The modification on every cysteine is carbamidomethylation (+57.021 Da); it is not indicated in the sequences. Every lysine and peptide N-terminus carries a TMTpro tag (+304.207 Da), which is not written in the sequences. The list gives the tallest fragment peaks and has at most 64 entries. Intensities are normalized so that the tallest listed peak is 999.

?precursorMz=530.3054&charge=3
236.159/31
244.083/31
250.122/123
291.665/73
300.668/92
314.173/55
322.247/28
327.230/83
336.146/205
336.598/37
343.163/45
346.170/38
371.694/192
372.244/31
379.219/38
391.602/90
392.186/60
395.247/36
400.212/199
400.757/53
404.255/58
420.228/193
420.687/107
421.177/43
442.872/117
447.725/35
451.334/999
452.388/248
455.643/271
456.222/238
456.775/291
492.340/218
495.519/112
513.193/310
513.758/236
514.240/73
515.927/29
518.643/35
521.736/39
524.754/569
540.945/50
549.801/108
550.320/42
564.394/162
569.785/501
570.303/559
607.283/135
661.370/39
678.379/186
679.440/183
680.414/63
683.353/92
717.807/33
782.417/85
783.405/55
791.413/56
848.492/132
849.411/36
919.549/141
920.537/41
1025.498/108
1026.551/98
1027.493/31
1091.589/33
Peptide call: AFCVGADLK
P(correct): 0.99
Modified residues: only the fixed ones; Theoretical neutral mass: 1587.8940 Da; Bond coverage: 5 of 8; Order taken from the database: A1-C3, G5-A6
Identified fragments: 451.334 y1 +K, 564.394 y2 +L, 679.440 y3 +D, 404.255 y5^2+ +GA, 683.353 b3 +AFC, 782.417 b4 +V, 1025.498 b7 +GAD, 395.247 y5-H2O^2+

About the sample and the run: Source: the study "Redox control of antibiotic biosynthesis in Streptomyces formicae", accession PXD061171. organism=Streptomyces formicae. Proteins were proteolysed with trypsin. Fragmentation by CID; spectra measured on Orbitrap Eclipse.